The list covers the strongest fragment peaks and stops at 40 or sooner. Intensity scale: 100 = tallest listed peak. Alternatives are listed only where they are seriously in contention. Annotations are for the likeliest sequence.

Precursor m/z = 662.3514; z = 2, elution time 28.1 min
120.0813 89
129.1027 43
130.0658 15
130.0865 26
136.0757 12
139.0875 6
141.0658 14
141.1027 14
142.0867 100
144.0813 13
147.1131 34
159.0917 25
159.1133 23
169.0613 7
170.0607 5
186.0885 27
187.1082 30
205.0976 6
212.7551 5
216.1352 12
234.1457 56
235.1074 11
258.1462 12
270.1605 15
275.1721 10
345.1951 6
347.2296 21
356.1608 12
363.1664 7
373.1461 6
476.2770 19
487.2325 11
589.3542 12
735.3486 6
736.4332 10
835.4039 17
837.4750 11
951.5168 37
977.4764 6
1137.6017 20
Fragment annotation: 147.1131 -> y1 | 234.1457 -> y2 | 347.2296 -> y3 | 476.2770 -> y4 | 589.3542 -> y5 | 736.4332 -> y6 | 837.4750 -> y7 | 951.5168 -> y8 | 1137.6017 -> y9 | 487.2325 -> b3 | 735.3486 -> b5 | 977.4764 -> b7 | 129.1027 -> y1-H2O | 130.0865 -> y1-NH3 | 216.1352 -> y2-H2O | 356.1608 -> b2-NH3 | 159.1133 -> a1 | 345.1951 -> a2 | 363.1664 -> internal NTF | 120.0813 -> immonium F | 159.0917 -> immonium W
Top candidate: K[+58.0055]WNTFIELSK (likely); alternatively [+58.0055]-KWNTFIELSK (unlikely)
Neutral mass: 1322.688 Da

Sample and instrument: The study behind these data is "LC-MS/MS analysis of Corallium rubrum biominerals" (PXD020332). Sample from Corallium rubrum. Experimental condition: material: sclerites; extract: insoluble organic matrix (acetic acid insoluble); setting: aquarium-cultured colonies, 18 °C seawater. Protease for the digest: trypsin. Which instrument? Q Exactive HF.